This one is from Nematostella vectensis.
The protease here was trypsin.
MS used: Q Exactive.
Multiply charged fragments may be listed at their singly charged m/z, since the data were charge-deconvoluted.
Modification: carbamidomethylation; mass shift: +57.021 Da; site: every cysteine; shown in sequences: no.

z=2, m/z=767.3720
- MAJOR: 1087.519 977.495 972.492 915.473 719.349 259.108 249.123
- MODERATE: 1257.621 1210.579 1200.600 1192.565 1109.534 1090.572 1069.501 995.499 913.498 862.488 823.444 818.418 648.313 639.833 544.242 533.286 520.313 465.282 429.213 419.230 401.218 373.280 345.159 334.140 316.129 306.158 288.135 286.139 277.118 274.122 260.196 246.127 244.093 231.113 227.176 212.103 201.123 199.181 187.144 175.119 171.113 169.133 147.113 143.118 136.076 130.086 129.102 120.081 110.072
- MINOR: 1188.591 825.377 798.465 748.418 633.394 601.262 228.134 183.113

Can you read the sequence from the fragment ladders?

The neutral mass is 1532.729 Da for the 2+ precursor at m/z 767.3720.

In the y series, reading runs from the C-terminus and begins at water plus a proton (19.018):
y1 175.119: +156.101 = R
y2 306.158: +131.039 = M
y4 533.286: +227.128 = a gap (could be A + R, or L/I + N, or Q + V, in either order)
y5 648.313: +115.027 = D
y6 719.349: +71.036 = A
y7 818.418: +99.069 = V
y8 915.473: +97.055 = P
y9 972.492: +57.019 = G
y10 1087.519: +115.027 = D
y11 1200.600: +113.081 = L/I
y12 1257.621: +57.021 = G
From the last y ion up to MH+: 276.12 = a gap (could be E + F, in either order)

b series, reading in from the N-terminus, initial value a proton (1.007):
b2 277.118: +276.111 = a gap (could be E + F, in either order)
b3 334.140: +57.022 = G

Putting the steps together: [276.111 Da]GLDGPVAD[227.128 Da]MR. This is not a full sequence. I and L are not distinguished.

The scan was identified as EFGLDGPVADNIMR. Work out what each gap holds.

EF accounts for the 276.111 gap (calc. 276.111).
NI accounts for the 227.128 gap (calc. 227.127).
Total: 1532.729 Da calculated, 1532.729 Da from the precursor.

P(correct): 99%
Fragment matches: y1 +R (175.119) | y2 +M (306.158) | y4 +NI (533.286) | y5 +D (648.313) | y6 +A (719.349) | y7 +V (818.418) | y8 +P (915.473) | y9 +G (972.492) | y10 +D (1087.519) | y11 +L (1200.600) | y12 +G (1257.621) | b2 +EF (277.118) | b3 +G (334.140) | y10-H2O (1069.501) | b2-H2O (259.108) | b3-H2O (316.129) | b4-H2O (429.213) | b5-H2O (544.242) | b6-H2O (601.262) | b12-H2O (1210.579) | a2 (249.123) | int(GL-CO) (143.118) | int(GL) (171.113) | int(NI) (228.134) | int(GLD) (286.139) | immonium F (120.081)